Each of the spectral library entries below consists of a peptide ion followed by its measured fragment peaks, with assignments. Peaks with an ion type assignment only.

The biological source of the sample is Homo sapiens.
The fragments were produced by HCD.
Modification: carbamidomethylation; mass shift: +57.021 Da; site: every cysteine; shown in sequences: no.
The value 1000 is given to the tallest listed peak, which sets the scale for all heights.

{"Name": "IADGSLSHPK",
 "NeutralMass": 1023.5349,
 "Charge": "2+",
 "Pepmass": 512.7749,
 "mzs": [110.072, 129.103, 147.113, 157.134, 159.077, 185.129, 187.072, 197.104, 225.099, 226.156, 235.120, 244.094, 244.166, 260.088, 300.156, 338.183, 373.171, 381.226, 411.709, 420.715, 425.216, 426.201, 444.208, 447.232, 456.235, 468.258, 503.773, 581.343, 668.379, 707.385, 725.396, 753.391, 763.377, 781.381, 822.412, 840.423, 893.449, 911.461],
 "intensities": [59, 32, 23, 535, 19, 405, 36, 16, 15, 39, 23, 17, 264, 23, 98, 26, 15, 89, 23, 86, 15, 28, 15, 42, 136, 146, 28, 123, 77, 26, 404, 23, 29, 34, 78, 1000, 71, 678],
 "assignment": ["imm(H)", "y1-H2O", "y1", "a2", "AD-CO internal", "b2", "AD internal", "SH-CO internal", "SH internal", "y2-H2O", "HP internal", "ADG internal", "y2", "DGS internal", "b3", "LSH internal", "DGSL internal", "y3", "y8-H2O++", "y8++", "SLSH internal", "b5-H2O", "b5", "y9-H2O++", "y9++", "y4", "prec-H2O++", "y5", "y6", "y7-H2O", "y7", "a8", "b8-H2O", "b8", "y8-H2O", "y8", "y9-H2O", "y9"]}
Conf.: firm, 99%

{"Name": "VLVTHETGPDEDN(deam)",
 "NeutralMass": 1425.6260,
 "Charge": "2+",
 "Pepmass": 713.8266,
 "mzs": [110.073, 134.046, 185.166, 213.088, 213.161, 227.068, 231.063, 245.079, 249.074, 270.111, 312.229, 342.132, 360.106, 368.159, 371.159, 378.117, 399.154, 425.178, 457.163, 467.227, 525.273, 550.341, 572.186, 590.200, 629.206, 647.213, 679.383, 748.268, 762.418, 780.428, 819.439, 837.447, 1014.374, 1031.515, 1049.537, 1097.414, 1115.421, 1178.575, 1196.485, 1214.490, 1327.567],
 "intensities": [64, 224, 1000, 99, 787, 40, 160, 84, 545, 92, 39, 96, 105, 83, 36, 65, 68, 35, 159, 121, 71, 131, 84, 146, 61, 183, 234, 66, 78, 330, 104, 278, 75, 92, 337, 40, 183, 230, 120, 304, 71],
 "assignment": ["imm(H)", "y1", "a2", "PD internal", "b2", "DE-H2O internal", "y2-H2O", "DE internal", "y2", "GPD internal", "b3", "PDE internal", "y3-H2O", "THE internal", "TGPD internal", "y3", "GPDE internal", "HETG internal", "PDED internal", "VTHE internal", "b10++", "b5", "y5-H2O", "y5", "y6-H2O", "y6", "b6", "y7", "b7-H2O", "b7", "b8-H2O", "b8", "y9", "b10-H2O", "b10", "y10-H2O", "y10", "b11", "y11-H2O", "y11", "y12"]}
Conf.: firm, 99%

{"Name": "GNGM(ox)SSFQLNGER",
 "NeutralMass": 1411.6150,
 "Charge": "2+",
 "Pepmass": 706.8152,
 "mzs": [120.081, 154.061, 155.045, 158.093, 172.072, 175.119, 205.064, 211.083, 212.067, 229.093, 235.075, 276.134, 304.162, 358.118, 359.101, 361.183, 406.136, 458.202, 475.226, 571.285, 588.311, 698.352, 699.342, 716.369, 846.412, 863.437, 932.451, 950.470, 1019.489, 1020.486, 1037.502],
 "intensities": [122, 40, 83, 98, 182, 539, 74, 89, 115, 303, 71, 83, 41, 89, 72, 504, 75, 223, 809, 78, 914, 90, 333, 792, 70, 708, 66, 676, 171, 187, 1000],
 "assignment": ["imm(F)", "b2-H2O", "b2-NH3", "y1-NH3", "b2", "y1", "GM(ox) internal", "b3-H2O", "b3-NH3", "b3", "M(ox)S internal", "FQ internal", "y2", "b4-H2O", "b4-NH3", "y3", "NGM(ox)S internal", "y4-NH3", "y4", "y5-NH3", "y5", "y6-H2O", "y6-NH3", "y6", "y7-NH3", "y7", "y8-H2O", "y8", "y9-H2O", "y9-H2O iso1", "y9"]}
Conf.: firm, 99%

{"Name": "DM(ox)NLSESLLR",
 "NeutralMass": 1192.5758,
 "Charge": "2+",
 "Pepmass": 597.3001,
 "mzs": [175.120, 199.072, 200.140, 228.135, 262.087, 263.069, 288.204, 313.116, 359.104, 377.114, 401.288, 426.200, 462.204, 488.321, 490.199, 599.353, 617.364, 686.390, 687.375, 704.397, 799.471, 817.482, 913.515, 914.501, 931.524],
 "intensities": [133, 90, 45, 144, 31, 364, 62, 87, 43, 324, 46, 30, 62, 196, 78, 25, 251, 50, 23, 1000, 35, 248, 24, 105, 550],
 "assignment": ["y1", "b2-CH4SO", "NL-CO internal", "NL internal", "M(ox)N internal", "b2", "y2", "b3-CH4SO", "b3-H2O", "b3", "y3", "b4-CH4SO", "a4", "y4", "b4", "y5-H2O", "y5", "y6-H2O", "y6-NH3", "y6", "y7-H2O", "y7", "y8-H2O", "y8-NH3", "y8"]}
Conf.: firm, 99%

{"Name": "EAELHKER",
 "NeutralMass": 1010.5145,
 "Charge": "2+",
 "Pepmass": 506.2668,
 "mzs": [110.072, 173.093, 175.119, 183.077, 201.088, 215.140, 243.135, 251.151, 266.162, 285.162, 304.162, 312.120, 330.130, 341.704, 380.197, 397.220, 406.226, 415.229, 432.258, 441.744, 497.261, 552.285, 562.264, 569.317, 580.275, 665.372, 682.401, 690.357, 708.367, 793.433, 811.444, 819.400, 837.412, 882.480],
 "intensities": [92, 113, 165, 102, 104, 12, 16, 20, 31, 173, 124, 78, 133, 143, 10, 104, 97, 22, 343, 158, 1000, 49, 51, 485, 32, 10, 209, 28, 17, 14, 151, 32, 27, 21],
 "assignment": ["imm(H)", "a2", "y1", "b2-H2O", "b2", "EL-CO internal", "EL internal", "LH internal", "HK internal", "y4++", "y2", "b3-H2O", "b3", "y5++", "ELH internal", "y6-H2O++", "y6++", "y3-NH3", "y3", "y7++", "prec-H2O++", "y4-NH3", "b5-H2O", "y4", "b5", "y5-NH3", "y5", "b6-H2O", "b6", "y6-H2O", "y6", "b7-H2O", "b7", "y7"]}
Conf.: firm, 99%

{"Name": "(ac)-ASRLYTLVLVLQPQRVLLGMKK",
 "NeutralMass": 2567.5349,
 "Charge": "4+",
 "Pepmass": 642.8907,
 "mzs": [129.103, 130.087, 136.076, 147.113, 185.165, 213.160, 242.150, 275.208, 326.245, 341.219, 358.690, 367.696, 415.234, 424.238, 463.271, 470.273, 473.772, 530.315, 576.354, 585.364, 633.335, 640.884, 649.393, 689.438, 705.936, 716.374, 734.384, 755.470, 812.013, 819.476, 847.469, 861.546, 918.549, 946.537, 1031.631, 1059.622, 1152.689, 1158.692, 1169.721],
 "intensities": [263, 35, 39, 86, 272, 239, 102, 112, 37, 39, 61, 64, 134, 73, 110, 52, 138, 69, 98, 508, 119, 145, 221, 34, 778, 311, 529, 753, 862, 139, 1000, 222, 110, 716, 38, 256, 41, 51, 165],
 "assignment": ["y1-H2O", "y1-NH3", "imm(Y)", "y1", "LV-CO internal", "LV internal", "LQ internal", "y2", "LVL internal", "VLQ internal", "b6-H2O++", "b6++", "b7-H2O++", "b7++", "y4", "b4", "b8++", "b9++", "y5", "y10++", "b5", "y11-NH3++", "y11++", "y6", "y12++", "b6-H2O", "b6", "y13++", "y14++", "a7", "b7", "y15++", "a8", "b8", "a9", "b9", "y10-NH3", "b10", "y10"]}
Conf.: firm, 99%